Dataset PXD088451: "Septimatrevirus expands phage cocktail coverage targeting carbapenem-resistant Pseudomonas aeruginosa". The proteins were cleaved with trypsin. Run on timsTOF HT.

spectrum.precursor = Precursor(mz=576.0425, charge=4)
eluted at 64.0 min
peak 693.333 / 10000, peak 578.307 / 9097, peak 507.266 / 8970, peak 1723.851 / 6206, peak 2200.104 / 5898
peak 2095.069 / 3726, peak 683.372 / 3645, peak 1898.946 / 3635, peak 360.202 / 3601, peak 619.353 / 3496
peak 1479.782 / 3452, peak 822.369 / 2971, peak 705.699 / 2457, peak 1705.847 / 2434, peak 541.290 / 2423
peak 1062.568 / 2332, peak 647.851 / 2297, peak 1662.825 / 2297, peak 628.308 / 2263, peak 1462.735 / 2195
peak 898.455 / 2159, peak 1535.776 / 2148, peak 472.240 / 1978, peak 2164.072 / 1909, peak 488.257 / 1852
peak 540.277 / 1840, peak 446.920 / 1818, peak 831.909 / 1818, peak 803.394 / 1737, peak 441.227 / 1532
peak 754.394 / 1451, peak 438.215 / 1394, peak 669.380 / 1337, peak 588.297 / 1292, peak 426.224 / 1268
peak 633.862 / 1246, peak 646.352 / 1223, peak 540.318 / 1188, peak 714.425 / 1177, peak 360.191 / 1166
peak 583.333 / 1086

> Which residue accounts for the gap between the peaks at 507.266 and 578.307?
Peak-to-peak difference 71.041; matches alanine (A), residue mass 71.037.

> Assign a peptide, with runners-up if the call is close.
TSTIHVDVEKAIANEDAFNAR, 99%

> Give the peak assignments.
y3 = 360.202, y4 = 507.266, y5 = 578.307, y6 = 693.333, y7 = 822.369, y15 = 1662.825, y15(2+) = 831.909, y17 = 1898.946, y20 = 2200.104, b5 = 540.277, b12(2+) = 647.851, b13(2+) = 683.372, b14 = 1479.782, b16 = 1723.851, y19-18 = 2095.069, b14-17 = 1462.735, b16-18 = 1705.847, int. DVEK = 472.240

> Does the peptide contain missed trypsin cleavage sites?
1 altogether: after K10.

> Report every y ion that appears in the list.
y3, y4, y5, y6, y7, y15, y17 and y20.

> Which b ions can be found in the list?
b5, b12, b13, b14 and b16.

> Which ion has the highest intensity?
m/z 693.333 corresponds to y6, i.e. the last 6 residues (DAFNAR), charge 1+.